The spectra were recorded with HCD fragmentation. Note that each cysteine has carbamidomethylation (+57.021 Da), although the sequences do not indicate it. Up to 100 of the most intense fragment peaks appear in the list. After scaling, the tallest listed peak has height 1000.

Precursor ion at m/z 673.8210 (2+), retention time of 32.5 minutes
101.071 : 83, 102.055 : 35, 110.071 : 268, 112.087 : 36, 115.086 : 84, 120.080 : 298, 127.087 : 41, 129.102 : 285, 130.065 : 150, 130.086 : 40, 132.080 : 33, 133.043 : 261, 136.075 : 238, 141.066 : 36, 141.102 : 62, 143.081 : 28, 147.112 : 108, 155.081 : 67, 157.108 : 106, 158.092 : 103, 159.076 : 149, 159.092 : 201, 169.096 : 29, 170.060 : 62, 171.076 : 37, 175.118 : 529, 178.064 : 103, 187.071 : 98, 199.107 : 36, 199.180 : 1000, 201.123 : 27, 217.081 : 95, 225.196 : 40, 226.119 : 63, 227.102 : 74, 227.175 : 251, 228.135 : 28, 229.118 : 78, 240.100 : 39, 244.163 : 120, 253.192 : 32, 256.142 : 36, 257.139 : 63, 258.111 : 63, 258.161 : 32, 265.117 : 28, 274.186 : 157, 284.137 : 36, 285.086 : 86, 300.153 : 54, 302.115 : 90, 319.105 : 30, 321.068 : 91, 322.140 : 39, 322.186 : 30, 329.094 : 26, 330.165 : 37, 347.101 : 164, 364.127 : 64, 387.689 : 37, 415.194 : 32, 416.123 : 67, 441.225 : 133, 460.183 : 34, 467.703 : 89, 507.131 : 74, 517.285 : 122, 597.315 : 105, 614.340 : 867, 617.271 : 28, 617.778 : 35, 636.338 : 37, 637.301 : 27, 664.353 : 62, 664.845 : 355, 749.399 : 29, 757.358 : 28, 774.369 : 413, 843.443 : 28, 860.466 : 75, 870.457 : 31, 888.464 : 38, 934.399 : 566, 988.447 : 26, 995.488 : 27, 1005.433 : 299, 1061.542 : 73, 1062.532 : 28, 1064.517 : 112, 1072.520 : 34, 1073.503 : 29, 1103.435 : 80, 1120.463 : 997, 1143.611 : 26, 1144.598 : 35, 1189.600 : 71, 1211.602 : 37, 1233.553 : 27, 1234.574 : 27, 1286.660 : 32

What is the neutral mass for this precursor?
1345.627 Da. Working: subtract the proton mass 1.00728 from the m/z, then multiply by 2.

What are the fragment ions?
y1 175.118; y2 274.186; y4 517.285; y5 614.340; y6 774.369; y6++ 387.689; y7 934.399; y7++ 467.703; y8 1005.433; y9 1120.463; y10 1233.553; y10++ 617.271; b2 227.175; y1-H2O 157.108; y1-NH3 158.092; y5-NH3 597.315; y9-NH3 1103.435; a2 199.180; int(PG-CO) 127.087; int(PG) 155.081; int(N(+0.98)A-CO) 159.076; int(N(+0.98)A) 187.071; int(LN(+0.98)-CO) 201.123; int(LN(+0.98)) 229.118; int(LN(+0.98)A) 300.153; int(CC) 321.068; int(N(+0.98)AC) 347.101; int(LN(+0.98)AC) 460.183; int(N(+0.98)ACC) 507.131; Imm-R-NH3 112.087; Imm-C(cam) 133.043; Imm-W 159.092; y10++ iso1 617.778

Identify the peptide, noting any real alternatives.
LLN(+0.98)ACCPGWVR (high, 99%)

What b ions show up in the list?
b2.

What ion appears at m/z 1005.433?
The identity of the m/z 1005.433 peak is y8: the last 8 residues (ACCPGWVR), charge 1+.

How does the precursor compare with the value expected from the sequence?
Against the calculated m/z of 673.8208, the error is +0.2 ppm.

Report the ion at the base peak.
The peak at m/z 199.180 belongs to a2, i.e. the first 2 residues (LL), charge 1+, minus CO.